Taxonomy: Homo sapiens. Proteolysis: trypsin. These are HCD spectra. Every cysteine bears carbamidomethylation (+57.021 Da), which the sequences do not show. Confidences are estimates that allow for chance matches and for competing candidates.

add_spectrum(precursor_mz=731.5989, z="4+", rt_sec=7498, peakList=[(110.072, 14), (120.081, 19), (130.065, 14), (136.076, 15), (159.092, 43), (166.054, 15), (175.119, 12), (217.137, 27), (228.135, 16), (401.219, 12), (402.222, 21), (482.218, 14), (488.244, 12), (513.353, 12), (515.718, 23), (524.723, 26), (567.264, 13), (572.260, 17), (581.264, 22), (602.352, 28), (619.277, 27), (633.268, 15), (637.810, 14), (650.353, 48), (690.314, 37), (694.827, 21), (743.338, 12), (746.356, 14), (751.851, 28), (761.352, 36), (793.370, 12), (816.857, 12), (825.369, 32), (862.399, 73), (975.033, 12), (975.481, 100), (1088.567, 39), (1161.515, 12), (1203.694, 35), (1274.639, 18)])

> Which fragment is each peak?
175.119 [y1 +R] | 482.218 [y3 +CF] | 619.277 [y4 +H] | 690.314 [y5 +A] | 761.352 [y6 +A] | 862.399 [y7 +T] | 975.481 [y8 +L] | 488.244 [y8++] | 1088.567 [y9 +I] | 1274.639 [y10 +W] | 746.356 [y19+++] | 228.135 [b2 +LN] | 524.723 [b10++] | 1161.515 [b11 +L] | 581.264 [b11++] | 637.810 [b12++ +I] | 694.827 [b13++ +N] | 751.851 [b14++ +N] | 825.369 [b15++ +M(ox)] | 515.718 [b10-H2O++] | 572.260 [b11-H2O++] | 743.338 [b14-NH3++] | 816.857 [b15-NH3++] | 110.072 [imm. H] | 120.081 [imm. F] | 159.092 [imm. W]

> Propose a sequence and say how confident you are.
LNNAHHCGGSLINNM(ox)WILTAAHCFR (0.99)

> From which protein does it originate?
Transmembrane protease serine 11D (TMPRSS11D, O60235), residues 206 to 230.